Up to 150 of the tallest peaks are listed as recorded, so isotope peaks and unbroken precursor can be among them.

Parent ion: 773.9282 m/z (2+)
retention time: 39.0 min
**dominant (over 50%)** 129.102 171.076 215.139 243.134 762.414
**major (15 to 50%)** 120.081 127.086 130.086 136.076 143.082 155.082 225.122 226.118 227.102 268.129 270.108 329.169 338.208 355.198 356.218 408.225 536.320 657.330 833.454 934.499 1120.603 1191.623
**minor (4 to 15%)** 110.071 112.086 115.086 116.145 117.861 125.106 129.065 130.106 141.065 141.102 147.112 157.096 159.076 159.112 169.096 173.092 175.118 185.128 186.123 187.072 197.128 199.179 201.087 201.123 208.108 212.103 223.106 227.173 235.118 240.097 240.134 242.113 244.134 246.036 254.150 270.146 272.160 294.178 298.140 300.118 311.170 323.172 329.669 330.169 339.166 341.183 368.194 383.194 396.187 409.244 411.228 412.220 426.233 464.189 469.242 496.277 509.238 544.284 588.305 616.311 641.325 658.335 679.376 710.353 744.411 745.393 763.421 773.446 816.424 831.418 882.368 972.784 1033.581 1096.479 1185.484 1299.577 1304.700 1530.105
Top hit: ELLASVTAPEKNFK (near certain)
Modified residues: none
Formula: C70H115N17O22
Monoisotopic mass: 1545.8403 Da
Mass error: +1.0 ppm
Cleavages seen: 11 of 13
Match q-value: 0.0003
Residues whose order the peaks leave open: E1-L2, P9-E10
Annotated peaks: 120.081 -> immonium F, 129.102 -> y1-H2O, 130.086 -> y1-NH3, 130.106 -> y1-H2O isotope, 141.065 -> int. AS-H2O, 141.102 -> int. AP-CO, 147.112 -> y1, 155.082 -> int. TA-H2O, 159.076 -> int. AS, 169.096 -> int. AP, 173.092 -> int. TA, 185.128 -> int. LA, 199.179 -> int. LL-CO, 201.123 -> int. VT, 215.139 -> a2, 225.122 -> b2-H2O, 227.102 -> int. PE, 227.173 -> int. LL, 243.134 -> b2, 254.150 -> int. LAS-H2O, 270.146 -> int. TAP, 272.160 -> int. LAS, 294.178 -> y2, 298.140 -> int. APE, 338.208 -> b3-H2O, 355.198 -> int. PEK, 356.218 -> b3, 408.225 -> y3, 409.244 -> b4-H2O, 426.233 -> int. APEK, 469.242 -> int. PEKN, 496.277 -> b5-H2O, 536.320 -> y4, 616.311 -> int. PEKNF, 744.411 -> y6-H2O, 745.393 -> y6-NH3, 762.414 -> y6, 763.421 -> y6 isotope, 816.424 -> y7-NH3, 833.454 -> y7, 934.499 -> y8, 1033.581 -> y9, 1120.603 -> y10, 1191.623 -> y11, 1304.700 -> y12

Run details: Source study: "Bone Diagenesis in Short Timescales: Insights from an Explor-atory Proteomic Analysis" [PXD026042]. Organism: Rattus rattus. Exploratory bottom-up proteomics of rat limb bones to see how post-mortem conditions affect bone protein decay over short forensic timescales. Whole carcasses and excised fleshed limbs were exposed on a plastic surface, and defleshed bones were buried in soil. Samples were retrieved at intervals over 28 weeks, with 0-week controls. Recorded for this sample: material: limb bone; extract: acid-insoluble guanidine hydrochloride extract. Peptides were generated by digestion with trypsin. Acquired on Q Exactive HF.